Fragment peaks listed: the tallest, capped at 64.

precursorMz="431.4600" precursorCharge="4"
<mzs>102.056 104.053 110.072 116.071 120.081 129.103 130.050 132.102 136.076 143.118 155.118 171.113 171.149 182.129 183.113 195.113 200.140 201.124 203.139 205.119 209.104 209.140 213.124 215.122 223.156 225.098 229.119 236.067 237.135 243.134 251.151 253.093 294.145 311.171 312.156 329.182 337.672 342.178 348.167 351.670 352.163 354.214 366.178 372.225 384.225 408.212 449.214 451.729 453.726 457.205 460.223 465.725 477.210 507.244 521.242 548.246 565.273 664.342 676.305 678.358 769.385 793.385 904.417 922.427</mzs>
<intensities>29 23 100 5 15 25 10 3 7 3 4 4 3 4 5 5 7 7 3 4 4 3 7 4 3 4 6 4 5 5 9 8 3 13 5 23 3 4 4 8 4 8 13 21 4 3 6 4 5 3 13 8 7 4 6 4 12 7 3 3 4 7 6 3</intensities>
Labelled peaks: 205.119 (y2+ +VS), 342.178 (y3+ +H), 457.205 (y4+ +D), 769.385 (y7+ +AQL), 453.726 (y8++ +H), 200.140 (b2+ +KA), 329.182 (b3+ +E), 460.223 (b4+ +M), 182.129 (b2-H2O+), 183.113 (b2-NH3+), 311.171 (b3-H2O+), 312.156 (b3-NH3+), 352.163 (DHV internal), 366.178 (DLH internal), 102.056 (immonium E), 104.053 (immonium M), 110.072 (immonium H)
Hits:
#1 KAEMEDLHAQLDHVS	0.99
Precursor error: +3.8 ppm
Cleavages seen: 8 of 14
Order not shown by the fragments: K1-A2, E5-L7, A9-L11, V14-S15

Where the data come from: Sample origin: Macrostomum lignano. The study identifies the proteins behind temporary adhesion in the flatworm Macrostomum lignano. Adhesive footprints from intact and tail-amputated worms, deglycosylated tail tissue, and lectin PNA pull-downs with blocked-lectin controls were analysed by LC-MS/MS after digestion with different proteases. Sample details: strain: DV1; material: tail tissue; extract: deglycosylated. The proteins had been digested by Lys-N. Acquisition: HCD on Q Exactive.